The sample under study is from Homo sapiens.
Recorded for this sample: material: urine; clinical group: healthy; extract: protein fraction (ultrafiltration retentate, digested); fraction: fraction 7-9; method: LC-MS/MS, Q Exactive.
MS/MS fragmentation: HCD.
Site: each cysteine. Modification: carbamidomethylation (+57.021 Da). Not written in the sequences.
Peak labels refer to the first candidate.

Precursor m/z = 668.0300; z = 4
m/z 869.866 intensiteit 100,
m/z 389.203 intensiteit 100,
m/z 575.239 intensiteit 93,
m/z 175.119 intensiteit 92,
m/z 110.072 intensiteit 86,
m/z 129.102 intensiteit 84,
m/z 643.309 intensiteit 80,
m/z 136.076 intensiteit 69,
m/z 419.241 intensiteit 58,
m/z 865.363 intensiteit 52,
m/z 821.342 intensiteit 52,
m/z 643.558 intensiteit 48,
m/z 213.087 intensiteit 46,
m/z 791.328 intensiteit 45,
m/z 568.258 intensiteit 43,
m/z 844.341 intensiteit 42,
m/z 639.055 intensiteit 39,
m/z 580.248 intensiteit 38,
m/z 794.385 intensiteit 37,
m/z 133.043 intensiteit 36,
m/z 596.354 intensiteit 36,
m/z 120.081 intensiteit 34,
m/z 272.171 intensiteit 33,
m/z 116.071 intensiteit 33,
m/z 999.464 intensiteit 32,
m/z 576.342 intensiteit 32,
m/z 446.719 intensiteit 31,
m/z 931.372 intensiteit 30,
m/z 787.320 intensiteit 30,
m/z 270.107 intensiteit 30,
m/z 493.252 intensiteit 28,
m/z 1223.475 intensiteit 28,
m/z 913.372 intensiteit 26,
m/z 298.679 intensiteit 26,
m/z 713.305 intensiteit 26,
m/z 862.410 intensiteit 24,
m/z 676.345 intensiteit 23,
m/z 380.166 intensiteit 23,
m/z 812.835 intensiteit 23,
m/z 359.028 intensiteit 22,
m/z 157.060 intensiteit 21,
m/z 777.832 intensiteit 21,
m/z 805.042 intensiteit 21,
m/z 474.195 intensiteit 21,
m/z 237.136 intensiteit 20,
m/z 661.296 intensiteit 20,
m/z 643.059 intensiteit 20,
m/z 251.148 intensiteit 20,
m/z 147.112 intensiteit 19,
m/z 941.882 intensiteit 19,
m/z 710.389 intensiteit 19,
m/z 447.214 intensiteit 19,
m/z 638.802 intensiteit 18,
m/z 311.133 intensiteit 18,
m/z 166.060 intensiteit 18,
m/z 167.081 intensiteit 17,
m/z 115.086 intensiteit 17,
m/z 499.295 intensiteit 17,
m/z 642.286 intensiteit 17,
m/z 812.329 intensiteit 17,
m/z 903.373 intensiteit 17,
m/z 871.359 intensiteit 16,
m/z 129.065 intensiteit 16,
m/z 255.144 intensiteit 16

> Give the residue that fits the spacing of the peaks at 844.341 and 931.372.
The spacing of 87.031 matches serine (S), whose residue mass is 87.032.

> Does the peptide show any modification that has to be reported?
Yes. Modification list: cyclisation to pyroglutamate on the N-terminus.

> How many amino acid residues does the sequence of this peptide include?
Residue count: 22.

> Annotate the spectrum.
y14++ (869.87), b4+ (575.24), y1+ (175.12), immonium H (110.07), y13++ (821.34), b7+ (844.34), y14+++ (580.25), immonium C(cam) (133.04), immonium F (120.08), y8+ (999.46), b8+ (931.37), b6+ (787.32), internal-PDG (270.11), y11++ (713.31), y7+ (862.41), y5+ (676.35), y13-NH3++ (812.84), y12++ (777.83), y13-H2O++ (812.33), a8+ (903.37)

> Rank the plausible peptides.
(-17.03)-QRFCPDGSPSECHEHADCVLER (very strong, 99%)

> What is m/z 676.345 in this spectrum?
m/z 676.345 is y5+: the last 5 residues (CVLER), charge 1+.

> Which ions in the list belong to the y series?
y1, y5, y7, y8, y11, y12, y13 and y14.

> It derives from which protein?
Cartilage oligomeric matrix protein (COMP, P49747), residues 226 to 247.

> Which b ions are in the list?
b4, b6, b7 and b8.